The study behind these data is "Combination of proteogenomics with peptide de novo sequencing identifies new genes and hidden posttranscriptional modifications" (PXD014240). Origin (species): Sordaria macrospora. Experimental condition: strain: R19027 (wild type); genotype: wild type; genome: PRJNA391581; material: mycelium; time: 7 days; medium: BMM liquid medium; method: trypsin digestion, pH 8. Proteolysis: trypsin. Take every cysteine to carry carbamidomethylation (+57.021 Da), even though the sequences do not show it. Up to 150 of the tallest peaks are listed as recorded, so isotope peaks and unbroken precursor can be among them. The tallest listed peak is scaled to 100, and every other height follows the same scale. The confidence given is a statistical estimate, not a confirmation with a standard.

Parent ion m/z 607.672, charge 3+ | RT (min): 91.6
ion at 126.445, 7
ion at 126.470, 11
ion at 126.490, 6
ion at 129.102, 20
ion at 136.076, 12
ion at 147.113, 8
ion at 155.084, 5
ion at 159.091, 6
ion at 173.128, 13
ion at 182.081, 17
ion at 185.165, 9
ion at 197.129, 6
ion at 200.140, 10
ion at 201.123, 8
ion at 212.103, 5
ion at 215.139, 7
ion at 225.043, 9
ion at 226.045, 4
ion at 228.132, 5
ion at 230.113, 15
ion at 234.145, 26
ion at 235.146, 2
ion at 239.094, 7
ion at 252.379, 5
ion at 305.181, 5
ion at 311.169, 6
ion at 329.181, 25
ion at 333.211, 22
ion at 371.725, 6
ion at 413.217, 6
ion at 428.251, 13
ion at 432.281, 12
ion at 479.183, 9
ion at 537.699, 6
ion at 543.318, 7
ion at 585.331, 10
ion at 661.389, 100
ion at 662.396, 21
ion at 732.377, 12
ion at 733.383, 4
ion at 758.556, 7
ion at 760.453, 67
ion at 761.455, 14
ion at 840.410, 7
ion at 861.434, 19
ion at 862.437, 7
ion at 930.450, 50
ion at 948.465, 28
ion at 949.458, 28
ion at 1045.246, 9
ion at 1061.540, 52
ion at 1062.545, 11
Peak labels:
147.11	y1
234.15	y2
333.21	y3
432.28	y4
661.39	y6
760.45	y7
585.33	b5
861.43	b7
948.47	b8
1061.54	b9
129.10	y1-H2O
543.32	y5-NH3
371.73	y7-H2O(2+)
930.45	b8-H2O
173.13	SL-CO internal
200.14	QV-CO internal
201.12	SL internal
212.10	TQ-H2O internal
228.13	QV internal
230.11	TQ internal
311.17	VTQ-H2O internal
329.18	VTQ internal
428.25	VTQV internal
235.15	y2 isotope
662.40	y6 isotope
761.46	y7 isotope
862.44	b7 isotope
1062.55	b9 isotope
Sequence: KLLDDFESLVTQVVSK (prob. 99%)
Elemental formula: C82H137N19O27 | Cleavages seen: 9 of 15 | Taxon: Sordaria macrospora | Neutral mass: 1819.994 Da